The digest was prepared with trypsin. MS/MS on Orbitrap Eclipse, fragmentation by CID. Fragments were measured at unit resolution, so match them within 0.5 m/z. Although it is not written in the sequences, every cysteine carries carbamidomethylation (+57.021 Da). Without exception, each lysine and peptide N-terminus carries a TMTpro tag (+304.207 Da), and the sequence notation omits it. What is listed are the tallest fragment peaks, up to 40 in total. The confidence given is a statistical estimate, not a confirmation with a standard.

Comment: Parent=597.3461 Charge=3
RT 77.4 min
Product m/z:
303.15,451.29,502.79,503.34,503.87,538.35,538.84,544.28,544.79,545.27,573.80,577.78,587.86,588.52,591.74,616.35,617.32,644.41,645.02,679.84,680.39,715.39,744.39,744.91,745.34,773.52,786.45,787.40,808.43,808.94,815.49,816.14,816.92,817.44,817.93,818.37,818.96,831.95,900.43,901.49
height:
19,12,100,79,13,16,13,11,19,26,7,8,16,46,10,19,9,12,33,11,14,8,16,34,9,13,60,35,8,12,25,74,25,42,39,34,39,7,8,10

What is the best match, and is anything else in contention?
{"RPAFIDAVIAEGAR": 0.99}

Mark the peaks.
303.15 is y3, 503.34 is y5, 616.35 is y6, 715.39 is y7, 786.45 is y8, 901.49 is y9, 451.29 is y9^2+, 502.79 is b6^2+, 538.35 is b7^2+, 587.86 is b8^2+, 644.41 is b9^2+, 680.39 is b10^2+, 744.91 is b11^2+, 808.94 is b13^2+, 591.74 is precursor-18^3+, 617.32 is y6 13C, 787.40 is y8 13C

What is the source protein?
Uncharacterized protein (KY5_0196, A0A291Q141), residues 319 to 332.